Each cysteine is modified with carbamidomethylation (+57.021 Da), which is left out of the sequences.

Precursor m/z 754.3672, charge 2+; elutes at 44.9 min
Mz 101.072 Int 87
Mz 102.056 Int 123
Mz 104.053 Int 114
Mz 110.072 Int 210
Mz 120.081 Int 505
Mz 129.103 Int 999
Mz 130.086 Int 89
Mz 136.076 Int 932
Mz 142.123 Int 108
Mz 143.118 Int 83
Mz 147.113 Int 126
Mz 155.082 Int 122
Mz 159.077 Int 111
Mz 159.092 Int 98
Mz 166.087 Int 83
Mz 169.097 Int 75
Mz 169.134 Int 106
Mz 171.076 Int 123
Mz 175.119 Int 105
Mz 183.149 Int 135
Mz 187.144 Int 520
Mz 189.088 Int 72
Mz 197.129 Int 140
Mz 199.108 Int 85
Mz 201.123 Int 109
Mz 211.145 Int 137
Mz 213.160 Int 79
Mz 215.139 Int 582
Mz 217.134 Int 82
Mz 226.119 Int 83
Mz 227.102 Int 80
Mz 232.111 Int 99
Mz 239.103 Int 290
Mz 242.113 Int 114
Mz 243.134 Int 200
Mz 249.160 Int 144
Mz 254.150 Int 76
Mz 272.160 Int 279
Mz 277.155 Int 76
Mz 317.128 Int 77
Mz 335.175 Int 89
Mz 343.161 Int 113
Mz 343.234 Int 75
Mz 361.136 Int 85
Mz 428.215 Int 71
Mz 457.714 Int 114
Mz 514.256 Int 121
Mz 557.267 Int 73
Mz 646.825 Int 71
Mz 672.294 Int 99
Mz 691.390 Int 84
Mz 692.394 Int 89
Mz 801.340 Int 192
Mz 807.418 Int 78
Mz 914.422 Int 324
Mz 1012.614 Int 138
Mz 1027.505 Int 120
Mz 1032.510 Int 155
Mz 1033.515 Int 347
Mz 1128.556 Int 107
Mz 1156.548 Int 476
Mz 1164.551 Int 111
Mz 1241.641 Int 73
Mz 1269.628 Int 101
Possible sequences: {"SRPTDDELLELYG": "99%"}
PTMs: none
Elemental formula: C65H102N16O25
Monoisotopic mass: 1506.7202 Da
Precursor mass error: -0.2 ppm
Matched intensity: 29%
Bond coverage: 7 of 12
Organism: Macrostomum lignano
Measured neutral mass: 1506.720 Da
Ions assigned: 136.076 = imm Y, 1156.548 = b10, 914.422 = b8, 239.103 = y2, 801.340 = b7, 102.056 = imm E, 514.256 = b9^2+, 1027.505 = b9, 457.714 = b8^2+, 1128.556 = a10, 1269.628 = b11, 672.294 = b6, 557.267 = b5, 1241.641 = a11

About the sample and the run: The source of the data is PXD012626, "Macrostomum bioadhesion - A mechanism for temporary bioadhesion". Sample from Macrostomum lignano. Recorded for this sample: strain: DV1. The proteins were cleaved with trypsin. Acquisition: HCD on Q Exactive.